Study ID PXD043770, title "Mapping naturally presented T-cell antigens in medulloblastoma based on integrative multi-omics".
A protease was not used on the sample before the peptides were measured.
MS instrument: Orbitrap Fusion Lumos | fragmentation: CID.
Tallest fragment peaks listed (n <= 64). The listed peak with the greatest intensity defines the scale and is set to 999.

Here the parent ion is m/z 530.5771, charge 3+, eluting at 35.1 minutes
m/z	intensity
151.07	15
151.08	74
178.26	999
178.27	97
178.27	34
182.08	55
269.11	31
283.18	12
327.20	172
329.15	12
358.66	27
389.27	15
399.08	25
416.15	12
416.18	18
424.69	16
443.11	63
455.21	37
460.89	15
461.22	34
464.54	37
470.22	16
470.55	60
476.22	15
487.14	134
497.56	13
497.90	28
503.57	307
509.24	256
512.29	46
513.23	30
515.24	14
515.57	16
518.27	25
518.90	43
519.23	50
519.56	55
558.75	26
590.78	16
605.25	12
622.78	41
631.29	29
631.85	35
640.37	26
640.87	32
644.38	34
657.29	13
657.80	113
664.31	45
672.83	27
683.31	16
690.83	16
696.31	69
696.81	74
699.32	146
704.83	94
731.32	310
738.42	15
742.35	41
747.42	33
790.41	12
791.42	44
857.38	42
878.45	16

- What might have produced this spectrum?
    KM[+15.9949]WRDDREQFY, almost certain, 99%

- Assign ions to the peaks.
  182.08: y1 | 329.15: y2 | 358.66: b5-NH3++ | 416.18: b6-NH3++ | 424.69: b6++ | 509.24: precursor-CH4SO+++ | 558.75: b8-NH3++ | 605.25: int. M[+15.9949]WRD | 622.78: b9-NH3++ | 631.29: b9++ | 657.80: y9++ | 696.31: b10-NH3++ | 696.81: b10-NH3++ M+1 | 699.32: y10-CH4SO++ | 704.83: b10++ | 731.32: y10++ | 742.35: y5 | 857.38: y6